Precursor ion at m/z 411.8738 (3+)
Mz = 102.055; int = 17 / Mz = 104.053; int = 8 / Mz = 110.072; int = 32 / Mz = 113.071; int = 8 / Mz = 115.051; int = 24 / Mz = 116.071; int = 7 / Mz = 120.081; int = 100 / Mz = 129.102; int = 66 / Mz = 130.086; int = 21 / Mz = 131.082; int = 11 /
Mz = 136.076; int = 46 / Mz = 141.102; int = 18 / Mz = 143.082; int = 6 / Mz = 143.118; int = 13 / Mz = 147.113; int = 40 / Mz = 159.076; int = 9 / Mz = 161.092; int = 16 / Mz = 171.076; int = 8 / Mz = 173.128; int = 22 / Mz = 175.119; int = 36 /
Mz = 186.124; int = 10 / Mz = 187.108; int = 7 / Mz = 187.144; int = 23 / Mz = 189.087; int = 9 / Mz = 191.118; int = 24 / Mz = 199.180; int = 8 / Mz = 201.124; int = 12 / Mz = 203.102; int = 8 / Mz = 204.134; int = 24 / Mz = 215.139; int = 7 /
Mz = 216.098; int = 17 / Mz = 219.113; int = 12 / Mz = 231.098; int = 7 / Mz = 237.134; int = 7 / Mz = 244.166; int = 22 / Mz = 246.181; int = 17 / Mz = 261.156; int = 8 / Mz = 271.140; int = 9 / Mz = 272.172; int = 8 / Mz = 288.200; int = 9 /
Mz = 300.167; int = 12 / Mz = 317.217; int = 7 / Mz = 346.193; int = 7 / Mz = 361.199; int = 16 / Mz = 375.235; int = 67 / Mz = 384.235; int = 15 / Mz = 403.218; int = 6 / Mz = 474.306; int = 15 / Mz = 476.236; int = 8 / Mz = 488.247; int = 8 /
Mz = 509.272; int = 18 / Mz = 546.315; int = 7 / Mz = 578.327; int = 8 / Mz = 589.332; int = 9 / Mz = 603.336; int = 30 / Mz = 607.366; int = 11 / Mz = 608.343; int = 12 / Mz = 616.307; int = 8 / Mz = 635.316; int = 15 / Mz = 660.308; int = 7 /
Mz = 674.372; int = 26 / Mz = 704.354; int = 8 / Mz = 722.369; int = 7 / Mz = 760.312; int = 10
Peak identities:
175.12  y1 +R
288.20  y2 +L
375.24  y3 +S
474.31  y4 +V
589.33  y5 +D
704.35  y6 +D
300.17  b2 +GK[GG]
760.31  b6
272.17  a2
102.06  E immonium
Sequences that fit:
- GK[GG]TEDDVSLR: 99%
Chemical formula: C49H84N16O21
Calculated monoisotopic mass: 1232.5997 Da
Bond coverage: 7 of 9
Observed mass: 1232.600 Da

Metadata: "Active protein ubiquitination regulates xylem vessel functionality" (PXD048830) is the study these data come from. The sample was sourced from Arabidopsis thaliana. Urea lysis, filter-aided trypsin digestion, K-ε-GG immunoaffinity enrichment of ubiquitinated peptides, label-free; EASY-nLC 1200 C18 115 min gradient, Q Exactive Plus, data-dependent TOP15. Experimental condition: material: seedling; treatment: dexamethasone (DEX); dose: 10 uM; time: 6 h; medium: Murashige and Skoog medium; extract: ubiquitin remnant (K-ε-GG) peptide immunoprecipitation. The sample was digested using trypsin. MS2 spectra: HCD, acquired on Q Exactive Plus.